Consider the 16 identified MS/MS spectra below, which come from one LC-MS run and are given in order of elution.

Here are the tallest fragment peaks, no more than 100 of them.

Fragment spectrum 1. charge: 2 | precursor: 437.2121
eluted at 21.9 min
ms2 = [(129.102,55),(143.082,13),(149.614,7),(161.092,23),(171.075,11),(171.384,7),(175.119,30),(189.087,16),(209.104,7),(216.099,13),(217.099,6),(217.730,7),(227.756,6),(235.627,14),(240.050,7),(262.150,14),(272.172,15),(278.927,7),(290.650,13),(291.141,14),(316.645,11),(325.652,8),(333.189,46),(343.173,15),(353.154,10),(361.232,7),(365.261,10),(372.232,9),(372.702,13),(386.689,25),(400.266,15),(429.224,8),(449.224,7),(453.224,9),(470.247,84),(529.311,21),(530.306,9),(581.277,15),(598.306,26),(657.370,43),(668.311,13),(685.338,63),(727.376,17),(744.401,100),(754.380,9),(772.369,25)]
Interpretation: TSSQHASR [very high, 99%]
Modifications: none
Matched intensity: 54%
Measured neutral mass: 872.410 Da
Order not shown by the fragments: none
Fragment ions: 470.247 -> y4, 685.338 -> y6, 333.189 -> y3, 175.119 -> y1, 598.306 -> y5, 386.689 -> y7²⁺, 772.369 -> y7, 161.092 -> a2, 189.087 -> b2, 581.277 -> y5-NH3, 343.173 -> y6²⁺, 235.627 -> y4²⁺, 262.150 -> y2, 291.141 -> y5-NH3²⁺, 216.099 -> SQ internal, 290.650 -> y5-H2O²⁺, 668.311 -> y6-NH3, 171.075 -> b2-H2O, 353.154 -> SQH internal, 453.224 -> y4-NH3, 209.104 -> HA internal

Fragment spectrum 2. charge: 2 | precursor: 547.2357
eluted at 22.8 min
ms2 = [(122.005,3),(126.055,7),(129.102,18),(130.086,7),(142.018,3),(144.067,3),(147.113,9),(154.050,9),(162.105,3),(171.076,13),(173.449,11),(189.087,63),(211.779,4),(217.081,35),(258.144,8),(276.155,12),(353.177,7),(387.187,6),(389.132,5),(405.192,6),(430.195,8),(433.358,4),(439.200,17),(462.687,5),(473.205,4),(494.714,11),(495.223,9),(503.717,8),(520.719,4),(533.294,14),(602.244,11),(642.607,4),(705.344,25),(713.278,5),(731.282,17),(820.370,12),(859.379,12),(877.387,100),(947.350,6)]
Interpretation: SEGDGDKEEK [very high, 99%]
Modifications: none
Matched intensity: 76%
Measured neutral mass: 1092.457 Da
Order not shown by the fragments: G5-D6
Fragment ions: 877.387 -> y8, 189.087 -> a2, 217.081 -> b2, 705.344 -> y6, 129.102 -> y1-H2O, 439.200 -> y8²⁺, 533.294 -> y4, 859.379 -> y8-H2O, 276.155 -> y2, 820.370 -> y7, 494.714 -> y9-H2O²⁺, 147.113 -> y1, 258.144 -> y2-H2O, 503.717 -> y9²⁺, 430.195 -> y8-H2O²⁺, 353.177 -> y6²⁺, 130.086 -> y1-NH3, 947.350 -> b9, 405.192 -> y3, 387.187 -> y3-H2O, 389.132 -> b4

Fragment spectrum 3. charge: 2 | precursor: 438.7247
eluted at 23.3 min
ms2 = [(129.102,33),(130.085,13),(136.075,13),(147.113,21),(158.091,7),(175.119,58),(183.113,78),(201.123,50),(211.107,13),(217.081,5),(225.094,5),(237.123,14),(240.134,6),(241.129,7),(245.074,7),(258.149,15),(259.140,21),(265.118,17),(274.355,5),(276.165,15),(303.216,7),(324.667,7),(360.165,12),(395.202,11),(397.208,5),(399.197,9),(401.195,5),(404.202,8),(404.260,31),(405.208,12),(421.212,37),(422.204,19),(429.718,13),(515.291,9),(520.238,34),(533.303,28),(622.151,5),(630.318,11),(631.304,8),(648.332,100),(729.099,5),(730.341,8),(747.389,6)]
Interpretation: EVDETRK [very high, 99%]
Modifications: none
Matched intensity: 47%
Measured neutral mass: 875.435 Da
Order not shown by the fragments: none
Fragment ions: 648.332 -> y5, 201.123 -> a2, 129.102 -> y1-H2O, 404.260 -> y3, 533.303 -> y4, 147.113 -> y1, 258.149 -> y4-H2O²⁺, 429.718 -> precursor-H2O²⁺, 211.107 -> b2-H2O, 130.085 -> y1-NH3, 630.318 -> y5-H2O, 515.291 -> y4-H2O, 730.341 -> b6, 631.304 -> y5-NH3, 303.216 -> y2, 324.667 -> y5²⁺, 747.389 -> y6

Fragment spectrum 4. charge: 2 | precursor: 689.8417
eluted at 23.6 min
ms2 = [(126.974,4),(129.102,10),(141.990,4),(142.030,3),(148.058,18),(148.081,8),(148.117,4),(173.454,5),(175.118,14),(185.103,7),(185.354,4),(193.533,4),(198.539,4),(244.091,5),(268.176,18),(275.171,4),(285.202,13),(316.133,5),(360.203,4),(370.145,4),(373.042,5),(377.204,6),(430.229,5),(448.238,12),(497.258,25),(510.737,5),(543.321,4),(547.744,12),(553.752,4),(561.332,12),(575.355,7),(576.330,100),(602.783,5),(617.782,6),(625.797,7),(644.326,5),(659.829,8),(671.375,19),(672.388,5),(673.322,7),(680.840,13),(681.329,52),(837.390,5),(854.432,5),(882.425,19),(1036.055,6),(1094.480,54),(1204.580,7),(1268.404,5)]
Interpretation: KRPC[Carbamidomethyl]GPGEHGQR [very high, 99%]
Modifications: carbamidomethylation on C4
Matched intensity: 45%
Measured neutral mass: 1377.669 Da
Order not shown by the fragments: P3-C4, G5-E8, G10-Q11
Fragment ions: 1094.480 -> y10, 681.329 -> precursor-NH3²⁺, 497.258 -> y4, 882.425 -> b8, 268.176 -> b2-NH3, 175.118 -> y1, 285.202 -> b2, 680.840 -> precursor-H2O²⁺, 547.744 -> y10²⁺, 625.797 -> y11²⁺, 1204.580 -> b11, 602.783 -> b11²⁺, 837.390 -> y8, 854.432 -> a8, 360.203 -> y3

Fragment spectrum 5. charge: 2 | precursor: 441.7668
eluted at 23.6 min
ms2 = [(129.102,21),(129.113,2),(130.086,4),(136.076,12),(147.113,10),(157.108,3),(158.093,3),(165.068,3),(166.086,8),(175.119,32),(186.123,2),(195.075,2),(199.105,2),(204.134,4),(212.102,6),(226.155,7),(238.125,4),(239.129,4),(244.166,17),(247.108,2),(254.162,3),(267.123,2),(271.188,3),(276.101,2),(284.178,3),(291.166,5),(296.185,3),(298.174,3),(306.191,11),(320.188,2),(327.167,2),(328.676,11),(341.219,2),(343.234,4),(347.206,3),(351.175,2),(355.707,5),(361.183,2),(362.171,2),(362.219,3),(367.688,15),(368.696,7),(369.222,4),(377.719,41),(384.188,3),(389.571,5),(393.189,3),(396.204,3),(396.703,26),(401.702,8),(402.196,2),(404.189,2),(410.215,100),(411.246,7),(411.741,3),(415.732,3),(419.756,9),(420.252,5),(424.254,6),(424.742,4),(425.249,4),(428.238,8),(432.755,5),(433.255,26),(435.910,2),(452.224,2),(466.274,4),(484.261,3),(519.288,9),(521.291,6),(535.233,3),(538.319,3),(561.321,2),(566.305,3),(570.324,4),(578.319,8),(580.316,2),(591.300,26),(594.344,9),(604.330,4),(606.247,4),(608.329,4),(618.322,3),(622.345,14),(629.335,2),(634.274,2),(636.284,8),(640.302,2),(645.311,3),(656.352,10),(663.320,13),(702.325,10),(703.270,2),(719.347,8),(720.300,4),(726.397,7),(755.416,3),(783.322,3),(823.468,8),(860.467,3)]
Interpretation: RRPQTPK [high, 85%]
Modifications: none
Matched intensity: 16%
Measured neutral mass: 881.519 Da
Order not shown by the fragments: P3-Q4
Fragment ions: 433.255 -> precursor-NH3²⁺, 129.102 -> y1-H2O, 244.166 -> y2, 622.345 -> b5-NH3, 147.113 -> y1, 226.155 -> y2-H2O, 521.291 -> b4-NH3, 570.324 -> y5, 130.086 -> y1-NH3, 296.185 -> b2-NH3, 538.319 -> b4, 320.188 -> b5²⁺, 129.113 -> a1

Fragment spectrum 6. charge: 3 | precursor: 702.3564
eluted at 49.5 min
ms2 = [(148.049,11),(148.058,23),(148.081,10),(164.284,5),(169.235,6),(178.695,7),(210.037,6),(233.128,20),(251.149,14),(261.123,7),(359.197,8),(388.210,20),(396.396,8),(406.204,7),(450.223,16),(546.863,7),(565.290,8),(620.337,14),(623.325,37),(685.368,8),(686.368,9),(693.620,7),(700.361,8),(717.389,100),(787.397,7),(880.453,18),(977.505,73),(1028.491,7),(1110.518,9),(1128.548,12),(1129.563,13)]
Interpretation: LHHPAQGSAAGTPYPSSASLR [high, 90%]
Modifications: none
Matched intensity: 61%
Measured neutral mass: 2104.047 Da
Order not shown by the fragments: L1-H2, P4-A9, A10-T12, S16-R21
Fragment ions: 717.389 -> y7, 977.505 -> y9, 233.128 -> PY-CO internal, 388.210 -> b3, 880.453 -> y8, 450.223 -> b9²⁺, 251.149 -> b2, 620.337 -> y6, 1128.548 -> b12, 359.197 -> y7²⁺, 700.361 -> y7-NH3, 261.123 -> PY internal

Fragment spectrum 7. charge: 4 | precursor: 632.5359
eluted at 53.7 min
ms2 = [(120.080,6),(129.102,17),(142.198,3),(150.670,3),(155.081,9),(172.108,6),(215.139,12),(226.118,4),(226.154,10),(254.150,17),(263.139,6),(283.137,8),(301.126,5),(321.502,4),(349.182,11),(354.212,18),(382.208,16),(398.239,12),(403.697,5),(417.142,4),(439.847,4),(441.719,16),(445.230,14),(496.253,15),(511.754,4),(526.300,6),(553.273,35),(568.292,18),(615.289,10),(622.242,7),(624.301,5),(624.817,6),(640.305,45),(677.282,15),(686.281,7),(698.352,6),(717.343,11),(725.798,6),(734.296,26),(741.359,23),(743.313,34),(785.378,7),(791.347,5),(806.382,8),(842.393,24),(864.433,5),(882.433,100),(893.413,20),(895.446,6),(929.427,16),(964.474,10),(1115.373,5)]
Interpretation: EIKDSTSQHDDDNISTTSGFSSR [high, 90%]
Modifications: none
Matched intensity: 39%
Measured neutral mass: 2526.114 Da
Order not shown by the fragments: E1-D12, S21-R23
Fragment ions: 640.305 -> y6, 553.273 -> y5, 743.313 -> b13²⁺, 734.296 -> b13-H2O²⁺, 842.393 -> y8, 741.359 -> y7, 929.427 -> y9, 677.282 -> b12-H2O²⁺, 496.253 -> y4, 215.139 -> a2, 349.182 -> y3, 686.281 -> b12²⁺, 120.080 -> immonium F, 791.347 -> b14-NH3²⁺

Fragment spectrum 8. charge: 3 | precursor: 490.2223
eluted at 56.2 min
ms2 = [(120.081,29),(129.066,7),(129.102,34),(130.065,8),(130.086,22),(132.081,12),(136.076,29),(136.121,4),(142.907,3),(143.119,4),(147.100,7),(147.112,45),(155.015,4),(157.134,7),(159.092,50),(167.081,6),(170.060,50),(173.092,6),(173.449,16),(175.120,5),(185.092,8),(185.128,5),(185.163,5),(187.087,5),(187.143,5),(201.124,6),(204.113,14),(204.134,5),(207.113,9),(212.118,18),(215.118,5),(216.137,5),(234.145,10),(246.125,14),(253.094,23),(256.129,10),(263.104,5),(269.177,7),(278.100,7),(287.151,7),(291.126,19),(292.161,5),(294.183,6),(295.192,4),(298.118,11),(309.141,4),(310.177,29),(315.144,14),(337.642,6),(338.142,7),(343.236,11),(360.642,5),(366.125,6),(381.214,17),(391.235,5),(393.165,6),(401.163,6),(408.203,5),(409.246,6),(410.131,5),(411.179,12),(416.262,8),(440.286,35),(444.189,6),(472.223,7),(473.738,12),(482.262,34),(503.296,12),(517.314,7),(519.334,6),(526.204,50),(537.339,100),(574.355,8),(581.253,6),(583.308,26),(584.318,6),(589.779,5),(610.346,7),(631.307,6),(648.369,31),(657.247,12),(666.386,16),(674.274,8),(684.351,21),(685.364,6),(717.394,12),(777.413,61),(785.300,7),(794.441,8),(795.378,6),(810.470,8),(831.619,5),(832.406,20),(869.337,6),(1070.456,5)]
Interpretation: SWHDMQTTTAYK [very high, 99%]
Modifications: none
Matched intensity: 34%
Measured neutral mass: 1467.645 Da
Order not shown by the fragments: S1-H3
Fragment ions: 159.092 -> immonium W, 526.204 -> b4, 147.112 -> y1, 129.102 -> y1-H2O, 482.262 -> y4, 136.076 -> immonium Y, 310.177 -> y2, 583.308 -> y5, 130.086 -> y1-NH3, 684.351 -> y6, 381.214 -> y3, 246.125 -> a2, 657.247 -> b5, 411.179 -> b3, 472.223 -> y8²⁺, 785.300 -> b6, 393.165 -> b3-H2O, 795.378 -> y7-NH3, 869.337 -> b7-NH3, 1070.456 -> b9-H2O, 292.161 -> y5²⁺
Likely also present: WQEPPPVK (2+, m/z 490.76): 315.144 -> b2, 343.236 -> y3, 440.286 -> y4, 444.189 -> b3, 537.339 -> y5, 666.386 -> y6, 794.441 -> y7

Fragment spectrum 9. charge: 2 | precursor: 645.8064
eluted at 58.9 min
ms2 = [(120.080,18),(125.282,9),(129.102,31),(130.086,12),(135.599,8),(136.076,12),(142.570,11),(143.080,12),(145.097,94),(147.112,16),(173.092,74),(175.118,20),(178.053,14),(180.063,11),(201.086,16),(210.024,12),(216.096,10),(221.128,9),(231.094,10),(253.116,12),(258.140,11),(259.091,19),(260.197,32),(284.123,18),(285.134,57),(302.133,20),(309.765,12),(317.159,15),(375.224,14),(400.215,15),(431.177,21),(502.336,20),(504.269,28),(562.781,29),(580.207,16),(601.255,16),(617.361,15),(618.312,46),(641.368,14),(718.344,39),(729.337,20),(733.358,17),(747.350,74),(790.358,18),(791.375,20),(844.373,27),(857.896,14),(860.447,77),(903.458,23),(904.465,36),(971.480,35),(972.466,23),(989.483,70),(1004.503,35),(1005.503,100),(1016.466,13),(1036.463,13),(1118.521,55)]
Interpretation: TAEELENEDLK [very high, 99%]
Modifications: none
Matched intensity: 52%
Measured neutral mass: 1289.598 Da
Order not shown by the fragments: T1-A2
Fragment ions: 145.097 -> a2, 860.447 -> y7, 173.092 -> b2, 747.350 -> y6, 989.483 -> y8, 1118.521 -> y9, 618.312 -> y5, 971.480 -> y8-H2O, 260.197 -> y2, 129.102 -> y1-H2O, 504.269 -> y4, 972.466 -> y8-NH3, 431.177 -> b4, 729.337 -> y6-H2O, 302.133 -> b3, 259.091 -> EE internal, 284.123 -> b3-H2O, 201.086 -> AE internal, 147.112 -> y1, 375.224 -> y3, 130.086 -> y1-NH3

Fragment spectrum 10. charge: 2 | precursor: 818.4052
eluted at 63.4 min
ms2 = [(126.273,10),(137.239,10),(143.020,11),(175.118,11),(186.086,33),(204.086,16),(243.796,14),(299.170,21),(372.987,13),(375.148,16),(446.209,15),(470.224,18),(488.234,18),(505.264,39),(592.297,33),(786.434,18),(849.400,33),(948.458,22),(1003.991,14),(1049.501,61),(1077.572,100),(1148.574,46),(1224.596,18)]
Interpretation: TDTGIVTVEQSPSSSK [high, 90%]
Modifications: none
Matched intensity: 49%
Measured neutral mass: 1634.796 Da
Order not shown by the fragments: T1-G4, E9-Q10, P12-K16
Fragment ions: 1049.501 -> y10, 1148.574 -> y11, 505.264 -> y5, 592.297 -> y6, 849.400 -> y8, 948.458 -> y9, 488.234 -> b5, 470.224 -> b5-H2O, 375.148 -> b4

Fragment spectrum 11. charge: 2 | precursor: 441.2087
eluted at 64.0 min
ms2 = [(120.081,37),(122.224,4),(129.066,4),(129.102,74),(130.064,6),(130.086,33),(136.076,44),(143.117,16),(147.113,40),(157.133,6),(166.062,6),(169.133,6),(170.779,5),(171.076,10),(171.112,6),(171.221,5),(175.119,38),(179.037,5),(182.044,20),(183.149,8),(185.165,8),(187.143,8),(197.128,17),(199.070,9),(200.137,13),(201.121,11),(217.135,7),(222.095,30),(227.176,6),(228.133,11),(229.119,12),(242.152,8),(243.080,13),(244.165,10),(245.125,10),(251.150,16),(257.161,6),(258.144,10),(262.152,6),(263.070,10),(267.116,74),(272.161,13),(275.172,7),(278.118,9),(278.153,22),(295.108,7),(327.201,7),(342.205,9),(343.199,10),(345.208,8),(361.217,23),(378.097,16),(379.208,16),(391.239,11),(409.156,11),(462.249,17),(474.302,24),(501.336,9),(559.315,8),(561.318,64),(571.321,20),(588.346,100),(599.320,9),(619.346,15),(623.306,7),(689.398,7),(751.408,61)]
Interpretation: DM[Oxidation]DIIMK [high, 90%]
Modifications: oxidation on M2
Matched intensity: 20%
Measured neutral mass: 880.403 Da
Order not shown by the fragments: D1-M2
Fragment ions: 129.102 -> y1-H2O, 147.113 -> y1, 130.086 -> y1-NH3, 278.153 -> y2, 378.097 -> b3, 619.346 -> y5, 391.239 -> y3, 263.070 -> b2, 199.070 -> b2-CH4SO

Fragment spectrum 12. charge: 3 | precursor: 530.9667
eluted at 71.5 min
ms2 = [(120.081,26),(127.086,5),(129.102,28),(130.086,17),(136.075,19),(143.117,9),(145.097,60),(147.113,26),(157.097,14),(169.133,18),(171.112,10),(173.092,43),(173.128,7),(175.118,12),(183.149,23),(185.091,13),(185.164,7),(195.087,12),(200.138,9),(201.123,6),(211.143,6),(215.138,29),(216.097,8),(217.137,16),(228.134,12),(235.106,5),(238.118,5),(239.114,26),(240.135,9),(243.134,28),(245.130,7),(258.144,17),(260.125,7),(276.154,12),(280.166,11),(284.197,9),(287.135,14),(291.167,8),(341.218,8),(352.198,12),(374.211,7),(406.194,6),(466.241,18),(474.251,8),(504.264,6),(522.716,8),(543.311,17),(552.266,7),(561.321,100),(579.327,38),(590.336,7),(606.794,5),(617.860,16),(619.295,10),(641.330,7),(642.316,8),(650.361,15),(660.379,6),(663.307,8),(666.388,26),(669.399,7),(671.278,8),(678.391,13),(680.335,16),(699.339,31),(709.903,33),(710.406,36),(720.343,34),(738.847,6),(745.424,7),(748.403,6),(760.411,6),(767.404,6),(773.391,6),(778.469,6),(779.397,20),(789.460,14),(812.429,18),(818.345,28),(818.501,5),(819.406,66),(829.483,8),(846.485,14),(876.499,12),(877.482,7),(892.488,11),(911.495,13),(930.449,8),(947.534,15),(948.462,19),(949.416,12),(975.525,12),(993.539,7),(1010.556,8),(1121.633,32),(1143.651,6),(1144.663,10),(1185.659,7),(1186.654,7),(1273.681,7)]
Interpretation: TASPLPLRPDAPVEK [very high, 99%]
Modifications: none
Matched intensity: 36%
Measured neutral mass: 1589.878 Da
Order not shown by the fragments: P6-L7, R8-D10, A11-V13
Fragment ions: 561.321 -> y10²⁺, 145.097 -> a2, 173.092 -> b2, 579.327 -> PLRPD internal, 710.406 -> y13²⁺ 13C, 709.903 -> y13²⁺, 1121.633 -> y10, 129.102 -> y1-H2O, 666.388 -> y12²⁺, 147.113 -> y1, 130.086 -> y1-NH3, 258.144 -> y2-H2O, 543.311 -> y5, 617.860 -> y11²⁺, 650.361 -> PLRPDA internal, 911.495 -> y8, 276.154 -> y2, 260.125 -> b3, 745.424 -> y14²⁺

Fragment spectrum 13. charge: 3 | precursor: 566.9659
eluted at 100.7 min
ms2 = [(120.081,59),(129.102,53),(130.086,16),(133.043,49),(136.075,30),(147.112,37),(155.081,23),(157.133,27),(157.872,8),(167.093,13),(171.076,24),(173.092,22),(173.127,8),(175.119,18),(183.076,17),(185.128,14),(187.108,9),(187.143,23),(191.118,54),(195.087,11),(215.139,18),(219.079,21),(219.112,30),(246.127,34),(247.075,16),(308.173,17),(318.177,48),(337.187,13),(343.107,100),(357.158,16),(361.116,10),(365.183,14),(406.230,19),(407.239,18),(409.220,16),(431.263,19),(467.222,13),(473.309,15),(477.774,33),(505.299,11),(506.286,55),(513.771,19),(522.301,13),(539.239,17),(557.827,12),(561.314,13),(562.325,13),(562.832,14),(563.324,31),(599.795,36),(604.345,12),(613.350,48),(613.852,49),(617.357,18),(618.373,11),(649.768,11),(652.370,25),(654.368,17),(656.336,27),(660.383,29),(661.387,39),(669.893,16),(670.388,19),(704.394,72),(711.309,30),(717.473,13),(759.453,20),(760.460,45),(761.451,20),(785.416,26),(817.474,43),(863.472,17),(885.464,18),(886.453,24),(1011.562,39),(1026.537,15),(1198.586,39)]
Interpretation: EAC[Carbamidomethyl]ITLGHLSSVLGNK [very high, 99%]
Modifications: carbamidomethylation on C3
Matched intensity: 44%
Measured neutral mass: 1697.876 Da
Order not shown by the fragments: A2-C3, S11-V12, G14-N15
Fragment ions: 343.107 -> b3-H2O, 704.394 -> y7, 506.286 -> y10²⁺, 129.102 -> y1-H2O, 133.043 -> immonium C(cam), 613.852 -> y12²⁺ 13C, 613.350 -> y12²⁺, 318.177 -> y3, 817.474 -> y8, 1011.562 -> y10, 661.387 -> y13-NH3²⁺, 147.112 -> y1, 477.774 -> y9²⁺, 785.416 -> y15²⁺, 173.092 -> a2, 431.263 -> y4, 617.357 -> y6, 183.076 -> b2-H2O, 308.173 -> LGH internal, 669.893 -> y13²⁺, 409.220 -> TLGH internal, 130.086 -> y1-NH3, 562.832 -> y11²⁺, 604.345 -> y12-H2O²⁺, 361.116 -> b3

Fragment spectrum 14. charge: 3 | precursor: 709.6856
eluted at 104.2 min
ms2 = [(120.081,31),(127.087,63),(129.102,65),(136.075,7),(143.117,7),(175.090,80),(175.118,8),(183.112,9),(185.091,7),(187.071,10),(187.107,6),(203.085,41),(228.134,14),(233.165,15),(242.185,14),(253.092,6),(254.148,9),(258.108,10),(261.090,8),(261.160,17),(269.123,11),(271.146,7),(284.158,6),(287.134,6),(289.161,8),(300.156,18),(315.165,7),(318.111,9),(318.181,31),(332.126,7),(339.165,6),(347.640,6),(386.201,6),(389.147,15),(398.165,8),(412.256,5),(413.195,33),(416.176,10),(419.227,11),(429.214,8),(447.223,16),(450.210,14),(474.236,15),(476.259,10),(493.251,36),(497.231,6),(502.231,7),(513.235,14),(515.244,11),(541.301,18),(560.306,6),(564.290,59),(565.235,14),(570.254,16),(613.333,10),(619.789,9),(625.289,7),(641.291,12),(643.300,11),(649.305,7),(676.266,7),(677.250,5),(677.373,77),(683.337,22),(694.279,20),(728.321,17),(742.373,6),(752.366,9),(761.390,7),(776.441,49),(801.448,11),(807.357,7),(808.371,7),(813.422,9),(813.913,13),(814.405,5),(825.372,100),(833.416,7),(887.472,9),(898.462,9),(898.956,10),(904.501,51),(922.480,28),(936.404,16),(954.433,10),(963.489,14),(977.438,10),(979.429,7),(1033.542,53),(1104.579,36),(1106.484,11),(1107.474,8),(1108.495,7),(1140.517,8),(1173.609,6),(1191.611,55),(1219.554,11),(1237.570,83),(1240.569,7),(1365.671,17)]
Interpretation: AMEGIFIKPSVEPSAGHDEL [very high, 99%]
Modifications: none
Matched intensity: 39%
Measured neutral mass: 2126.035 Da
Order not shown by the fragments: A1-M2, S10-V11, H17-L20
Fragment ions: 825.372 -> y8, 1237.570 -> y12, 175.090 -> a2, 203.085 -> b2, 413.195 -> y8²⁺, 318.181 -> GIF internal, 120.081 -> immonium F, 683.337 -> y13²⁺, 300.156 -> EGI internal, 1365.671 -> y13, 728.321 -> y7, 570.254 -> y5, 936.404 -> y9-H2O, 447.223 -> EGIF internal, 389.147 -> b4, 474.236 -> a5, 565.235 -> PSAGHD internal, 513.235 -> y4, 450.210 -> PSAGH internal, 641.291 -> y6, 1219.554 -> y12-H2O, 898.956 -> y17²⁺ 13C, 954.433 -> y9, 318.111 -> MEG internal, 813.422 -> y15²⁺, 898.462 -> y17²⁺, 1140.517 -> y11, 649.305 -> b6, 807.357 -> y8-H2O, 332.126 -> b3, 502.231 -> b5, 412.256 -> KPSV internal
Likely also present: GAVSAEQVIAGFNR (2+, m/z 709.87): 175.118 -> y1, 228.134 -> b3, 289.161 -> y2, 315.165 -> b4, 386.201 -> b5, 493.251 -> y4, 515.244 -> b6, 564.290 -> y5, 677.373 -> y6, 742.373 -> b8, 776.441 -> y7, 904.501 -> y8, 1033.542 -> y9, 1104.579 -> y10, 1191.611 -> y11

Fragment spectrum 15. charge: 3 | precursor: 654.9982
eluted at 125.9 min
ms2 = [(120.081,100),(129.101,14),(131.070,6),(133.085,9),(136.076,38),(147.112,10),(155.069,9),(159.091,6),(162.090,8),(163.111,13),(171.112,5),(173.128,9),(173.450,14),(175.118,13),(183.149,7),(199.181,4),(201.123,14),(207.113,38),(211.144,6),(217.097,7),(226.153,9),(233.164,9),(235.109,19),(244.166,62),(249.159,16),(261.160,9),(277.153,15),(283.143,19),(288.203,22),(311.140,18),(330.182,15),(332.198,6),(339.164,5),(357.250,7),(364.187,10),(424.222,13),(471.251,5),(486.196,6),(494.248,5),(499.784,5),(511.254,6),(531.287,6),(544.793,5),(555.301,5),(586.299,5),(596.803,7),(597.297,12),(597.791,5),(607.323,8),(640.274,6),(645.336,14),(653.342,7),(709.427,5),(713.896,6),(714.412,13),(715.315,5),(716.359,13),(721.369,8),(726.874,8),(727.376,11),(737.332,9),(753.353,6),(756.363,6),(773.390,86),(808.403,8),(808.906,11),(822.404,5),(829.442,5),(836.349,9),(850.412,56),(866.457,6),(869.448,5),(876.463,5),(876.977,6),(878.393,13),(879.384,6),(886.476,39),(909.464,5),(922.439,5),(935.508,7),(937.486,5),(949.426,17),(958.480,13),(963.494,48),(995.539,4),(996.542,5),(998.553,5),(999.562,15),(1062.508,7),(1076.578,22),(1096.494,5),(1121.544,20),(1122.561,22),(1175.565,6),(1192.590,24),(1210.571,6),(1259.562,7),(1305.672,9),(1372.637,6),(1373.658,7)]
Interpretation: FSLYFLAYEDKNDIPK [very high, 99%]
Modifications: none
Matched intensity: 38%
Measured neutral mass: 1961.973 Da
Order not shown by the fragments: F1-S2, K11-D13
Fragment ions: 120.081 -> immonium F, 244.166 -> y2, 207.113 -> a2, 136.076 -> immonium Y, 1192.590 -> y10, 1121.544 -> y9, 235.109 -> b2, 330.182 -> b3-H2O, 129.101 -> y1-H2O, 714.412 -> y6, 424.222 -> LYF internal, 958.480 -> y8, 727.376 -> y12²⁺ 13C, 808.906 -> y13²⁺ 13C, 147.112 -> y1, 364.187 -> SLY internal, 1305.672 -> y11, 226.153 -> y2-H2O, 726.874 -> y12²⁺, 808.403 -> y13²⁺, 653.342 -> y11²⁺, 217.097 -> b2-H2O, 357.250 -> y3, 596.803 -> y10²⁺, 511.254 -> b4, 332.198 -> FLA internal, 1175.565 -> y10-NH3, 829.442 -> y7

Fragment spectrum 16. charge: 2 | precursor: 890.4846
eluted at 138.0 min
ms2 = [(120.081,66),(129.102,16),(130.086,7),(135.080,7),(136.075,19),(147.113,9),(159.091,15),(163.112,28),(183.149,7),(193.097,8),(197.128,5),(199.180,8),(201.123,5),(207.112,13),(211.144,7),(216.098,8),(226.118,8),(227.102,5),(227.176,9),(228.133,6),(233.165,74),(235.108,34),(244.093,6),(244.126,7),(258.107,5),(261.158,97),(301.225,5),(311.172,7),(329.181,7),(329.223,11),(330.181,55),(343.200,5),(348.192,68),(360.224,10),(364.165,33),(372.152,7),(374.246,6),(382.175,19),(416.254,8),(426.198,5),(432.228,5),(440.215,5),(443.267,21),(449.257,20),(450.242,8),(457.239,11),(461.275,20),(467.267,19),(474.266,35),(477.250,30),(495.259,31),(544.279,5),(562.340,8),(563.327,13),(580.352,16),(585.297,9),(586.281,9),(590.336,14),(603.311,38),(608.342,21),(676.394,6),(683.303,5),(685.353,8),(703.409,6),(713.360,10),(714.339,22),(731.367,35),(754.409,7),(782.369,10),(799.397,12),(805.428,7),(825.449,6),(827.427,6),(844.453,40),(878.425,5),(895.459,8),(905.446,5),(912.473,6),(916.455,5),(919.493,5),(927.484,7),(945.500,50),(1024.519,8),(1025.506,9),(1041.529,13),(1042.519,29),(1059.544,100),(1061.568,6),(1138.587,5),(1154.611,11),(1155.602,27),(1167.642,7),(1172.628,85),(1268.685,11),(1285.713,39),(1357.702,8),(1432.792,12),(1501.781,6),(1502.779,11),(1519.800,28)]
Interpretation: IFSFLLNTLQENVNK [very high, 99%]
Modifications: none
Matched intensity: 79%
Measured neutral mass: 1778.955 Da
Order not shown by the fragments: I1-F2
Fragment ions: 1059.544 -> y9, 261.158 -> b2, 1172.628 -> y10, 233.165 -> a2, 348.192 -> b3, 120.081 -> immonium F, 330.181 -> b3-H2O, 945.500 -> y8, 844.453 -> y7, 1285.713 -> y11, 603.311 -> y5, 474.266 -> y4, 731.367 -> y6, 235.108 -> FS internal, 364.165 -> FSF-H2O internal, 495.259 -> b4, 477.250 -> b4-H2O, 1042.519 -> y9-NH3, 1519.800 -> b13, 1155.602 -> y10-NH3, 714.339 -> y6-NH3, 608.342 -> b5, 461.275 -> SFLL internal, 382.175 -> FSF internal, 467.267 -> a4, 129.102 -> y1-H2O, 580.352 -> a5, 590.336 -> b5-H2O, 207.112 -> FS-CO internal, 1041.529 -> y9-H2O, 1432.792 -> y12, 457.239 -> y4-NH3, 1502.779 -> b13-NH3, 1154.611 -> y10-H2O, 1268.685 -> y11-NH3, 360.224 -> y3, 713.360 -> y6-H2O, 227.176 -> LL internal, 147.113 -> y1, 586.281 -> y5-NH3, 585.297 -> y5-H2O, 216.098 -> NT internal, 199.180 -> LL-CO internal, 130.086 -> y1-NH3, 329.181 -> LNT internal, 372.152 -> QEN internal, 927.484 -> y8-H2O, 244.126 -> y2-NH3, 311.172 -> LNT-H2O internal, 374.246 -> FLL internal, 228.133 -> LN internal, 244.093 -> EN internal, 827.427 -> y7-NH3, 343.200 -> y3-NH3, 919.493 -> b8-NH3, 258.107 -> QE internal

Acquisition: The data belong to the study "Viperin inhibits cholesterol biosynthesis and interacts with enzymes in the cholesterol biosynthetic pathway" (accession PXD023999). The sample was prepared from Homo sapiens. The study asks how the antiviral protein viperin affects cholesterol biosynthesis and which proteins it binds. FLAG-tagged viperin or empty vector was expressed in HEK293T cells, and anti-FLAG immunoprecipitates were analysed by label-free proteomics in triplicate to define the viperin interactome. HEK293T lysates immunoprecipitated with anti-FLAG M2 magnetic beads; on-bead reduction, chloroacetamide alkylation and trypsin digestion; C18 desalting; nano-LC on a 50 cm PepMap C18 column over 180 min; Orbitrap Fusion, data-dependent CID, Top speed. Sample details: strain: HEK293T; material: cells; genotype: 3x-FLAG empty vector; treatment: anti-FLAG pull-down; extract: anti-FLAG immunoprecipitation. Proteins were proteolysed with trypsin. Measured on Orbitrap Fusion (HCD).